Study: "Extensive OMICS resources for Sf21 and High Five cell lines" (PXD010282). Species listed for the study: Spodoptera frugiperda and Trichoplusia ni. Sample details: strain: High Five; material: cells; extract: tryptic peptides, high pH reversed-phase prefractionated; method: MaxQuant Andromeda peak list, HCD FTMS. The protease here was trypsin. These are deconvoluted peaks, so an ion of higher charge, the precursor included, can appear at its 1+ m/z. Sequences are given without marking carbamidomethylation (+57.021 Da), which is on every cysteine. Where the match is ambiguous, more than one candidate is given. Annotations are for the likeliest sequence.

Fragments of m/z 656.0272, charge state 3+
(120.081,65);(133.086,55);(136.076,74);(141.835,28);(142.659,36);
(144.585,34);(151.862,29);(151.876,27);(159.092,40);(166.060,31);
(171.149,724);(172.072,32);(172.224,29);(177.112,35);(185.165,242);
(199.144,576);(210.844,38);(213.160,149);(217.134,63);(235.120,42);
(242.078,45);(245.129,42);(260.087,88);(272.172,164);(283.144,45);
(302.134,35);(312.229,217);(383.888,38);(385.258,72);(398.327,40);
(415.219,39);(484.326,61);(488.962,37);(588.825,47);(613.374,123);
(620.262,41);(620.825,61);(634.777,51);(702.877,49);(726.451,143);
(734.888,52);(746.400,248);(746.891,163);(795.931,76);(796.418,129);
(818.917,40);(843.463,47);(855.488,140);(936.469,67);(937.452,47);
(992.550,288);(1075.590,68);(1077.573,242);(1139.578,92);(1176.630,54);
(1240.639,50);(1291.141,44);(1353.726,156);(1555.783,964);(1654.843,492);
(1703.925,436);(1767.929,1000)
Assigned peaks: 1767.93 = y15 | 1555.78 = y13 | 171.15 = a2 | 199.14 = b2 | 1654.84 = y14 | 992.55 = y8 | 185.17 = int(VL-CO) | 312.23 = b3 | 272.17 = y2 | 1353.73 = b12 | 213.16 = int(VL) | 726.45 = b7 | 855.49 = y7 | 613.37 = y5 | 1139.58 = y9 | 385.26 = y3 | 1075.59 = y9-CH4SO | 620.83 = b11^2+ | 484.33 = y4 | 1176.63 = b11-CH4SO | 734.89 = y12^2+ | 1240.64 = b11 | 702.88 = y12-CH4SO^2+ | 818.92 = y14-H2O^2+ | 415.22 = int(LVSD) | 302.13 = int(VSD)
Candidate: VVLVSDLTM[+15.9949]HELEVLPR, 0.99
Chemical formula: C87H148N22O27S
Precursor mass error: -0.4 ppm
Explained intensity: 70%
Backbone bonds with an ion: 13 of 16
Stretches of unproven order: D6-L7, P16-R17